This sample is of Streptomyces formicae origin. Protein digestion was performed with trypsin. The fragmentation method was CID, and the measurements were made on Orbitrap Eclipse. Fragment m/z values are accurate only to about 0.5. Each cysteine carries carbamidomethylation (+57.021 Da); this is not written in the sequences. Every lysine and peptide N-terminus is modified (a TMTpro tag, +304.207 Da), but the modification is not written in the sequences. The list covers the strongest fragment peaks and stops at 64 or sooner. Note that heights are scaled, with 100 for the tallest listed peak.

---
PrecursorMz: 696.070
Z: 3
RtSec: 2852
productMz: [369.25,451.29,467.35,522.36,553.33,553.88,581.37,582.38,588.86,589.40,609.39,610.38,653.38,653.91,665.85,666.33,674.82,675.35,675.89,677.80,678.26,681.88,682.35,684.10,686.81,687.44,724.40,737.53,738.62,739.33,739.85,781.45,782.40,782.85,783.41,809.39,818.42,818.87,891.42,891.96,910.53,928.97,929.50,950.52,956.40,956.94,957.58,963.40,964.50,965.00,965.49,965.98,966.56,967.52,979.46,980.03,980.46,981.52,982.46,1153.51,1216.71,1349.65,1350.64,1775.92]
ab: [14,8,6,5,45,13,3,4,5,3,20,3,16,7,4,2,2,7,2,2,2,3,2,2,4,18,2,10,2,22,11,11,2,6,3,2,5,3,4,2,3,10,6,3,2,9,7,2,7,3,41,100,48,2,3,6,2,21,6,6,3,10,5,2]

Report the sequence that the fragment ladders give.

The precursor ion at m/z 696.070 carries charge 3+, so its neutral mass is 2085.188 Da.

Beginning at water plus a proton (19.018), read the y ions from the C-terminus:
y1 451.29: +432.27 = K(+304.21)
y2 522.36: +71.07 = A
y3 609.39: +87.03 = S
y4 724.40: +115.01 = D
y5 781.45: +57.05 = G
y6 910.53: +129.08 = E
y7 981.52: +70.99 = A
y9 1153.51: +171.99 = a gap that may be A + T, or D + G (this step gives no order)
y11 1349.65: +196.14 = a gap that may be P + V (this step gives no order)
Gap between the last y ion and the whole peptide (MH+): 736.55 = K(+304.21) with the terminal +304.21

These singly charged ions give only part of the sequence: K(196.14 Da)(171.99 Da)AEGDSAK.

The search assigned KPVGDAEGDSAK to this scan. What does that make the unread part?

The gap of 196.14 is PV, calculated 196.121.
The gap of 171.99 is GD, calculated 172.048.
Whole peptide: calculated 2085.189 Da, measured 2085.188.

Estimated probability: 99%
Fragment ions:
  369.25 b1++
  451.29 y1
  467.35 b3++
  522.36 y2
  553.33 b5++
  588.86 b6++
  609.39 y3
  610.38 y3 13C
  653.38 b7++
  675.35 y11++
  681.88 b8++
  724.40 y4
  737.53 b1
  738.62 b1 13C
  739.33 b9++
  781.45 y5
  782.40 y5 13C
  782.85 b10++
  818.42 b11++
  910.53 y6
  964.50 y7-NH3
  981.52 y7
  982.46 y7 13C
  1153.51 y9
  1349.65 y11
  1350.64 y11 13C